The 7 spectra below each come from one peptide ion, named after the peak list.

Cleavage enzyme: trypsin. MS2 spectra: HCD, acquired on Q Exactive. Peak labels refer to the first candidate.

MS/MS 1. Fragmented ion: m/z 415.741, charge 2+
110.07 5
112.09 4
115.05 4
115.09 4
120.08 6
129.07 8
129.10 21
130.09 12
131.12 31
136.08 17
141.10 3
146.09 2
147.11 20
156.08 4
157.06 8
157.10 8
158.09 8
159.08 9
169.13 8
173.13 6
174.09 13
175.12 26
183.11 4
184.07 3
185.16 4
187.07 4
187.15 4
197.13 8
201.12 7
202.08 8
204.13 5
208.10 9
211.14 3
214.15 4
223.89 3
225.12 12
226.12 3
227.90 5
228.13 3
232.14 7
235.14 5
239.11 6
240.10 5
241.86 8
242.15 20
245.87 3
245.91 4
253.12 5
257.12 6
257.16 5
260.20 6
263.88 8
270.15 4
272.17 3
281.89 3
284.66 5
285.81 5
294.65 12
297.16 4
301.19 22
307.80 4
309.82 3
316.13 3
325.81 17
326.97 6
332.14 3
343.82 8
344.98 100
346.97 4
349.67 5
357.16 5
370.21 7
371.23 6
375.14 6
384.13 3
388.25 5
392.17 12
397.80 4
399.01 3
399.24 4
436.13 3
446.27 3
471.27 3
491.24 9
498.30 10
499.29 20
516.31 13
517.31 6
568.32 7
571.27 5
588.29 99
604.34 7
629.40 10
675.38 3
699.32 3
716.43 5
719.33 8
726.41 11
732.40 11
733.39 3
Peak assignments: y1 at 147.11 | y2 at 260.20 | y3 at 388.25 | y4 at 516.31 | y5 at 629.40 | y6 at 716.43 | b2 at 202.08 | y1-18 at 129.10 | y1-17 at 130.09 | y3-17 at 371.23 | y4-18 at 498.30 | y4-17 at 499.29 | b2-18 at 184.07 | b3-18 at 297.16 | a2 at 174.09
Call: NSIQQIK (strong, 90%)
Share of listed intensity explained: 17%
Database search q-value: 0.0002
Order not fixed by the main ion series: none

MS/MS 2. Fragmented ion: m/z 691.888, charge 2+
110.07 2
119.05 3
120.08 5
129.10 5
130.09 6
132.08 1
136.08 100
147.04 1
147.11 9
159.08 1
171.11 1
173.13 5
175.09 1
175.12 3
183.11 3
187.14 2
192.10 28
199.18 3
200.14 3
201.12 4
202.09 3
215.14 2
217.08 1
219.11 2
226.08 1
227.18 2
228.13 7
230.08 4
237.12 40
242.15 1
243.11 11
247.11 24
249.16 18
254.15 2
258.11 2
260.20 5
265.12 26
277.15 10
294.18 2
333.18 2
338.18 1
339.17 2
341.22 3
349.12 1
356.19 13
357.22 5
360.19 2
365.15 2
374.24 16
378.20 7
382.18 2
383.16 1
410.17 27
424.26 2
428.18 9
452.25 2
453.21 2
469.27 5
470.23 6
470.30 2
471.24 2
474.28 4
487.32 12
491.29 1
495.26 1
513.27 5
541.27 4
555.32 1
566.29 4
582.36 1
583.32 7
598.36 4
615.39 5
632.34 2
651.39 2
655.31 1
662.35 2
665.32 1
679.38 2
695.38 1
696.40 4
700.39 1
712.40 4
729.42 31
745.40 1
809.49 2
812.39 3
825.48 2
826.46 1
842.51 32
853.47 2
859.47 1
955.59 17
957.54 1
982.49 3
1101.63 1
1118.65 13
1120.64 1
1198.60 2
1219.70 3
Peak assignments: y1 at 147.11 | y2 at 260.20 | y3 at 374.24 | y4 at 487.32 | y6 at 729.42 | y7 at 842.51 | y8 at 955.59 | y9 at 1118.65 | y10 at 1219.70 | b2 at 265.12 | b3 at 428.18 | b4 at 541.27 | y1-18 at 129.10 | y1-17 at 130.09 | y3-17 at 357.22 | y4-17 at 470.30 | y5-17 at 598.36 | y6-17 at 712.40 | y7-17 at 825.48 | y9-17 at 1101.63 | b2-18 at 247.11 | b3-18 at 410.17 | a2 at 237.12 | a4 at 513.27 | internal-LI-28 at 199.18 | internal-IN-28 at 200.14 | internal-LI at 227.18 | internal-IN at 228.13 | internal-QL at 242.15 | internal-NQ at 243.11 | internal-YL-28 at 249.16 | internal-YL at 277.15 | internal-LIN at 341.22 | internal-INQ at 356.19 | internal-TYL-18 at 360.19 | internal-TYL at 378.20 | internal-LINQ at 469.27 | internal-TYLI at 491.29 | imm. Y at 136.08
Call: YTYLINQLNIK (very strong, 99%)
Share of listed intensity explained: 75%
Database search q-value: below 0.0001
Order not fixed by the main ion series: N6-Q7

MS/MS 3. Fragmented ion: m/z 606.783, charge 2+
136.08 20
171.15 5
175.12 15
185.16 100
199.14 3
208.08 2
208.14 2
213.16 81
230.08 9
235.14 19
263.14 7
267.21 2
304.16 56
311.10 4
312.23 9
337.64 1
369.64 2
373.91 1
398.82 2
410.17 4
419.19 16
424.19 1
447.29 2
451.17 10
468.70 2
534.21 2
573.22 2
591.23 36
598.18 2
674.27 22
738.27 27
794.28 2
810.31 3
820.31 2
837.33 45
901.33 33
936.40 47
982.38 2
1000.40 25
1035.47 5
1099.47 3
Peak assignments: y1 at 175.12 | y2 at 304.16 | y3 at 419.19 | y5 at 591.23 | y6 at 738.27 | y6(2+) at 369.64 | y7 at 901.33 | y7(2+) at 451.17 | y8 at 1000.40 | y9 at 1099.47 | b2 at 213.16 | b3 at 312.23 | y5-18 at 573.22 | y6-64 at 674.27 | y6-64(2+) at 337.64 | y7-64 at 837.33 | y8-64 at 936.40 | y9-64 at 1035.47 | a2 at 185.16 | internal-VV-28 at 171.15 | internal-VV at 199.14 | internal-VY-28 at 235.14 | internal-VY at 263.14 | internal-YM[Oxidation] at 311.10 | internal-VYM[Oxidation] at 410.17 | imm. Y at 136.08
Call: LVVYM[Oxidation]GDDER (very strong, 99%)
Share of listed intensity explained: 94%
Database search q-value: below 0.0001
Order not fixed by the main ion series: G6-D7

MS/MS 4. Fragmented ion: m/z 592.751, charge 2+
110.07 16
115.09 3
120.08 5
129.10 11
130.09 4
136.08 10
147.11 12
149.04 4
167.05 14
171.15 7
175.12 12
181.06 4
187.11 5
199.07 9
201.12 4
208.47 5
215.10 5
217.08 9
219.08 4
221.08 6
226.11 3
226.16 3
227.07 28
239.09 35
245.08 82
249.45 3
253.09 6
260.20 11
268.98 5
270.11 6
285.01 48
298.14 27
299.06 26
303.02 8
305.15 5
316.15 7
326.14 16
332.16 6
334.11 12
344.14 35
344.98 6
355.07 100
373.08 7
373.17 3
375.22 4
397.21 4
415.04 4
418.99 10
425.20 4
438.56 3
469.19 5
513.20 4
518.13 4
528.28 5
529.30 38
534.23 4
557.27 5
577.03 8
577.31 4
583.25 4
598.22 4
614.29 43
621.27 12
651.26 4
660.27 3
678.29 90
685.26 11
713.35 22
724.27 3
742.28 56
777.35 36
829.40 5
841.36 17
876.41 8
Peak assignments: y1 at 175.12 | y3 at 469.19 | y4 at 598.22 | y5 at 685.26 | y6 at 742.28 | y7 at 841.36 | b2 at 245.08 | b3 at 344.14 | y4-64 at 534.23 | y5-64 at 621.27 | y6-64 at 678.29 | y6-18 at 724.27 | y7-64 at 777.35 | b2-18 at 227.07 | b3-18 at 326.14 | b4-18 at 425.20 | a2 at 217.08 | a3 at 316.15
Call: EDVVGSEM[Oxidation]M[Oxidation]R (very strong, 99%)
Share of listed intensity explained: 41%
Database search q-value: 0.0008
Order not fixed by the main ion series: E1-D2

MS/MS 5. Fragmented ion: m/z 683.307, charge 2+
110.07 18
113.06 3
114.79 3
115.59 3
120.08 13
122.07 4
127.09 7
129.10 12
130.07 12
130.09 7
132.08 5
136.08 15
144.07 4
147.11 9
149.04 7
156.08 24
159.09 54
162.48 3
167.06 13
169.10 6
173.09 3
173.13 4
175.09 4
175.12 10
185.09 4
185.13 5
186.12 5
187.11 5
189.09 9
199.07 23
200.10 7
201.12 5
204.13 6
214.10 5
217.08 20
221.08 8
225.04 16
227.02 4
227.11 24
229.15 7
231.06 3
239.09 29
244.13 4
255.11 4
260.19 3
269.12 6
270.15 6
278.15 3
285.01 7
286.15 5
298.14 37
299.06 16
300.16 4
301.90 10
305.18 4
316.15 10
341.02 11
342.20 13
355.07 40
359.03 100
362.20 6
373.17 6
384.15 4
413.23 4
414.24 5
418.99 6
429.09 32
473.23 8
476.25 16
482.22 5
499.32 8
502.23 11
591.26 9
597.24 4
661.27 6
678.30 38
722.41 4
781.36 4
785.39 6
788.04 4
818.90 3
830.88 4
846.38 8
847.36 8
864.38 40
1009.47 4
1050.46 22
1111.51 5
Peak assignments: y1 at 147.11 | y2 at 204.13 | y3 at 305.18 | y4 at 362.20 | y5 at 476.25 | y6 at 591.26 | y7 at 678.30 | y8 at 864.38 | y9 at 1050.46 | b2 at 217.08 | b3 at 316.15 | b4 at 502.23 | y1-18 at 129.10 | y1-17 at 130.09 | y2-18 at 186.12 | y2-17 at 187.11 | y7-17 at 661.27 | y8-18 at 846.38 | y8-17 at 847.36 | b2-18 at 199.07 | b3-18 at 298.14 | a2 at 189.09 | imm. W at 159.09
Call: DTVWWSDNGTGK (very strong, 99%)
Share of listed intensity explained: 37%
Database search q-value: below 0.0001
Order not fixed by the main ion series: D1-T2

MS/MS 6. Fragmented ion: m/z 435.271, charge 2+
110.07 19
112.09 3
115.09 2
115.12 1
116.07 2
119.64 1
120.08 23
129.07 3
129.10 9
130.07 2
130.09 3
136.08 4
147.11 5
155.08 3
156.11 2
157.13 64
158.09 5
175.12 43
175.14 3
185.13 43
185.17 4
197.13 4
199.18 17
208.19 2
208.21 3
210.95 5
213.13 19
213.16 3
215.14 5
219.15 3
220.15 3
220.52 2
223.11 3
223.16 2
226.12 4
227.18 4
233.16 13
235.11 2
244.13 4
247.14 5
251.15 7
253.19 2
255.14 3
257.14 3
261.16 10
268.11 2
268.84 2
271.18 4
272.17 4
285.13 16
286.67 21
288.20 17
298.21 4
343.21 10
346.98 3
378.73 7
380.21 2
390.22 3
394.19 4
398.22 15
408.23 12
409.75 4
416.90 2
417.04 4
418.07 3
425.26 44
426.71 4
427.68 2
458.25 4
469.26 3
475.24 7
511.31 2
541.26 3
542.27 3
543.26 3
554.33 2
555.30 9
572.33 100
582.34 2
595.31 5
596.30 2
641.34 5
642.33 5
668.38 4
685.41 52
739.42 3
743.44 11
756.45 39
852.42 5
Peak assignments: y1 at 175.12 | y2 at 288.20 | y3 at 425.26 | y4 at 572.33 | y4(2+) at 286.67 | y5 at 685.41 | y5(2+) at 343.21 | y6 at 756.45 | y6(2+) at 378.73 | b2 at 185.13 | b3 at 298.21 | b5 at 582.34 | y1-17 at 158.09 | y2-17 at 271.18 | y3-17 at 408.23 | y4-17 at 555.30 | y5-17 at 668.38 | y6-17 at 739.42 | a2 at 157.13 | internal-HL-28 at 223.16 | internal-HL at 251.15 | internal-FH-28 at 257.14 | internal-FH at 285.13 | internal-IFH at 398.22 | internal-AIFH at 469.26 | imm. H at 110.07 | imm. R-17 at 112.09 | imm. F at 120.08
Call: LAIFHLR (very strong, 99%)
Share of listed intensity explained: 70%
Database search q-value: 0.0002
Order not fixed by the main ion series: none

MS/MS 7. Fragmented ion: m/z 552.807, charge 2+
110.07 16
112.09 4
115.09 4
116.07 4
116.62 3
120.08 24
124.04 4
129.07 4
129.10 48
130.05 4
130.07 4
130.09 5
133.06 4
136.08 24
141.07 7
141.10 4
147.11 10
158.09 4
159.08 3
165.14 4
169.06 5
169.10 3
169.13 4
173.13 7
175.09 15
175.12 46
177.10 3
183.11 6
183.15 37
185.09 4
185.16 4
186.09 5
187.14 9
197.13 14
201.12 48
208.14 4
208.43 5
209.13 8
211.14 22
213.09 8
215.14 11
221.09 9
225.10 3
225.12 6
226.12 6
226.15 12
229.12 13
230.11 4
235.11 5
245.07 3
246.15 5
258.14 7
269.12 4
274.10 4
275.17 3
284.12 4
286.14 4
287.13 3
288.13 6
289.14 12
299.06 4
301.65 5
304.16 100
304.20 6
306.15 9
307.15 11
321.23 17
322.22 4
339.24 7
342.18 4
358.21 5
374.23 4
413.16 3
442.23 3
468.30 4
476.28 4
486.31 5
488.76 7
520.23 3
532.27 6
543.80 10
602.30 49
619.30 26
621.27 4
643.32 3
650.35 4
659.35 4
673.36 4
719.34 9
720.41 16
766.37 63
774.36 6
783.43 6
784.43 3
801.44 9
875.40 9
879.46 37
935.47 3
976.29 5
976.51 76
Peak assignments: y1 at 175.12 | y2 at 304.16 | y4 at 532.27 | y5 at 619.30 | y6 at 766.37 | y7 at 879.46 | y8 at 976.51 | y8(2+) at 488.76 | b2 at 226.15 | b3 at 339.24 | b4 at 486.31 | b7 at 801.44 | y1-17 at 158.09 | y2-17 at 287.13 | b2-18 at 208.14 | b2-17 at 209.13 | b3-18 at 321.23 | b4-18 at 468.30 | b7-18 at 783.43 | b7-17 at 784.43 | p-18(2+) at 543.80 | internal-SL-28 at 173.13 | internal-SL-18 at 183.11 | internal-PL-28 at 183.15 | internal-SL at 201.12 | internal-PL at 211.14 | internal-LD at 229.12 | internal-FS at 235.11 | internal-PLF at 358.21 | internal-PLFSLD at 673.36 | imm. R-17 at 112.09 | imm. F at 120.08
Call: KPLFSLDER (very strong, 99%)
Share of listed intensity explained: 56%
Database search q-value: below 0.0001
Order not fixed by the main ion series: L6-D7